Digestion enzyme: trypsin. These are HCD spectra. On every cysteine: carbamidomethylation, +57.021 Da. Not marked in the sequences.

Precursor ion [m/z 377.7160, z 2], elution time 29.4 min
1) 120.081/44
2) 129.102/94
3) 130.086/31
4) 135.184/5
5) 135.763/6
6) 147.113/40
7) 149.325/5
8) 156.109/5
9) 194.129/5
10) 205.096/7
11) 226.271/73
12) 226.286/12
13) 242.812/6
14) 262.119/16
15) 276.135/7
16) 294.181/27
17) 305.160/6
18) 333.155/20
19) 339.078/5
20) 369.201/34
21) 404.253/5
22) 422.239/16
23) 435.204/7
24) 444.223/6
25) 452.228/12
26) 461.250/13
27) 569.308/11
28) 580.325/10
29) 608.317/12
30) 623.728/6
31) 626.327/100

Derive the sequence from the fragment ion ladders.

Taking the precursor at m/z 377.7160 with its charge of 2+, we get a neutral mass of 753.417 Da.

Here is the y series, read from the C-terminus and starting from water plus a proton (19.018):
y1 147.113: +128.095 = K
y2 294.181: +147.068 = F
y ion 422.239: +128.058 = maybe Q, or A + G; order not shown
y ion 569.308: +147.069 = F
y ion 626.327: +57.019 = G
The whole peptide (MH+) lies 128.10 above the last y ion, matching K

With a proton (1.007) as the starting point, the b ladder from the N-terminus reads:
b ion 461.250: +460.243 = residues not identified by this step
b ion 608.317: +147.067 = F
Going from the last b ion to the whole peptide (MH+ minus water): 128.10 = K

The steps fix KGF[128.058]FK, where a mass stands for residues that they leave open.

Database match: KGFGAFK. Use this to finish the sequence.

The gap of 128.058 is GA, calculated 128.059.
The whole peptide comes to 753.417 Da, against 753.417 measured.

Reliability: 99%
Peak assignments: {"120.081": "imm(F)", "129.102": "y(1)-H2O", "130.086": "y(1)-NH3", "147.113": "y(1)", "205.096": "internal-GF", "262.119": "internal-GFG", "276.135": "internal-FGA", "294.181": "y(2)", "333.155": "internal-GFGA", "369.201": "prec-NH3^2+", "422.239": "y(4)", "444.223": "b(5)-NH3", "461.250": "b(5)", "569.308": "y(5)", "580.325": "a(6)", "608.317": "b(6)", "626.327": "y(6)"}